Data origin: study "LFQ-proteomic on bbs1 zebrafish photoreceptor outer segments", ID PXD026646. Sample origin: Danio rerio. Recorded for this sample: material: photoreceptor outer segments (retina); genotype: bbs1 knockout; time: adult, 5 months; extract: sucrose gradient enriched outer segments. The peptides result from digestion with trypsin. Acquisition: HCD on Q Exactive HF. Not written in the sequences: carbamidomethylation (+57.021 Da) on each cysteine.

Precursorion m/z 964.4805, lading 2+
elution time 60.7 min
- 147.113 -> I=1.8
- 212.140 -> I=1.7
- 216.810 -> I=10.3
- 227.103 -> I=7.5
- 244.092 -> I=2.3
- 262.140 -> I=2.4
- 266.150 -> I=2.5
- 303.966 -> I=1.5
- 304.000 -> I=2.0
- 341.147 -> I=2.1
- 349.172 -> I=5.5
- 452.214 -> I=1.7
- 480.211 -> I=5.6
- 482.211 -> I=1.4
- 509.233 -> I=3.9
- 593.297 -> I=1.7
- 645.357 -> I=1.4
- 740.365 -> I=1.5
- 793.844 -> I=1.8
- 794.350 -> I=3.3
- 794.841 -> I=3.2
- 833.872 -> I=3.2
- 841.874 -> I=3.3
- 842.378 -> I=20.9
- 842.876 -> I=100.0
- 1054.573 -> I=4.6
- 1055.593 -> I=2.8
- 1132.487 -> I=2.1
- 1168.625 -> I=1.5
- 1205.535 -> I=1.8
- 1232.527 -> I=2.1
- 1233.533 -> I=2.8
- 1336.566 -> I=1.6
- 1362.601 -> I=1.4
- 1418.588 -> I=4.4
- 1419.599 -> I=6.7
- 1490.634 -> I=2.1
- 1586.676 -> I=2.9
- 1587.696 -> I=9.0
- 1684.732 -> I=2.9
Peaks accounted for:
- 147.113: y1 +K
- 262.140: y2 +D
- 645.357: y6
- 1168.625: y11
Possible identities:
* VSDQAMQNPQALAALQDK (confidence 90%)
Calculated mass: 1926.9469 Da
Error: -0.2 ppm
Bonds covered: 4 of 17
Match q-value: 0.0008
Protein: Nucleosome assembly protein 1-like 4b isoform X1 (nap1l4b, A0AC58FZ21)
Precursor neutral mass: 1926.946 Da
Residues the ladder does not order: V1-Q7, N8-L12, A13-Q16